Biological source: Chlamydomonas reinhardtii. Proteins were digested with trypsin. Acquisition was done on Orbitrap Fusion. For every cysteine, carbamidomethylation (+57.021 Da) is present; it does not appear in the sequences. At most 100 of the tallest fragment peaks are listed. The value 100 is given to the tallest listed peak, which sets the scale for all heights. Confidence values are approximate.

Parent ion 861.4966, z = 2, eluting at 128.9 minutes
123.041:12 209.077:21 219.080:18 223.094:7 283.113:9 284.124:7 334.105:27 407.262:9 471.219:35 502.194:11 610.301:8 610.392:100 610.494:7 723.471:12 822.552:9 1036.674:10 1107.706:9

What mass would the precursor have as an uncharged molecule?
Applying (m/z − 1.00728) × 2 yields 1720.979 Da.

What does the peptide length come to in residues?
The peptide is 17 residues long.

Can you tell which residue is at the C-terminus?
K (lysine).

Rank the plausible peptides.
M(ox)ADPALATIVLPPLVGK
Certainty: 99%
Other possibilities: none

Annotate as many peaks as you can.
219.080,b2
284.124,internal ADP
334.105,b3
407.262,internal VLPP
502.194,b5
610.392,y6
723.471,y7
822.552,y8
1036.674,y10
1107.706,y11

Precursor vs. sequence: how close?
Referenced to the computed m/z of 861.4971, the error is -0.6 ppm.

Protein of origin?
Importin N-terminal domain-containing protein (CHLRE_12g520550v5, A0A2K3D415), residues 574 to 590.

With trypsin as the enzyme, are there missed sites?
No missed sites.